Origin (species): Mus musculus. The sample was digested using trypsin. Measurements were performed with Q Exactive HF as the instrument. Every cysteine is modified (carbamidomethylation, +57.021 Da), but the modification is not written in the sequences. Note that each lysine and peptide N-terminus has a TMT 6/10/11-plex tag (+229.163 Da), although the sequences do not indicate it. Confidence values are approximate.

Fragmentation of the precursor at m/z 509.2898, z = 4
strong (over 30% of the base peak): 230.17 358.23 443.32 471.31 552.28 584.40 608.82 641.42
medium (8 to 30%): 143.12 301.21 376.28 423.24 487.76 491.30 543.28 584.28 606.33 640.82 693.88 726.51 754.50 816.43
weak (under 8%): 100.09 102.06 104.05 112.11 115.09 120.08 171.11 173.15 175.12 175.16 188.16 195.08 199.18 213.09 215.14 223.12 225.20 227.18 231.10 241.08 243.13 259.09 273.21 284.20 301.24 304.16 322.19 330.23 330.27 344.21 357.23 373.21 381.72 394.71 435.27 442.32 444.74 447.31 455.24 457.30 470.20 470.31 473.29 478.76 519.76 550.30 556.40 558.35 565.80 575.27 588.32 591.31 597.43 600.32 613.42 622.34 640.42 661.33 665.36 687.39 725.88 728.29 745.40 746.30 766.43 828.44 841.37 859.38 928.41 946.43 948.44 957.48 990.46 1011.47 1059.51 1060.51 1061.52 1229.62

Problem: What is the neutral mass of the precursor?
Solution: The value is 2033.130 Da, the product of (m/z − 1.00728) and 4.

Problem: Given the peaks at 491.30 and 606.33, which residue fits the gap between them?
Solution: Observed 115.03, residue mass 115.03, matched to aspartate (D).

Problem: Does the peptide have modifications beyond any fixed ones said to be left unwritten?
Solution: Yep: oxidation on M10.

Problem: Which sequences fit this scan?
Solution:
- AGLLGLLEEM[Oxidation]RDDK | confident

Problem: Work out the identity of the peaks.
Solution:
  376.28 y1
  491.30 y2
  606.33 y3
  381.72 y4++
  455.24 y5++
  519.76 y6++
  584.28 y7++
  640.82 y8++
  725.88 y10++
  301.21 b1
  358.23 b2
  471.31 b3
  584.40 b4
  641.42 b5
  754.50 b6
  588.32 y3-H2O
  745.40 y4-NH3
  373.21 y4-NH3++
  423.24 y5-CH4SO++
  487.76 y6-CH4SO++
  552.28 y7-CH4SO++
  575.27 y7-H2O++
  608.82 y8-CH4SO++
  693.88 y10-CH4SO++
  273.21 a1
  330.23 a2
  443.32 a3
  556.40 a4
  613.42 a5
  726.51 a6
  143.12 GL-CO internal
  171.11 GL internal
  199.18 LL-CO internal
  215.14 LE-CO internal
  227.18 LL internal
  231.10 EE-CO internal
  241.08 EE-H2O internal
  243.13 LE internal
  259.09 EE internal
  284.20 GLL internal
  102.06 imm E
  104.05 imm M
  230.17 whole tag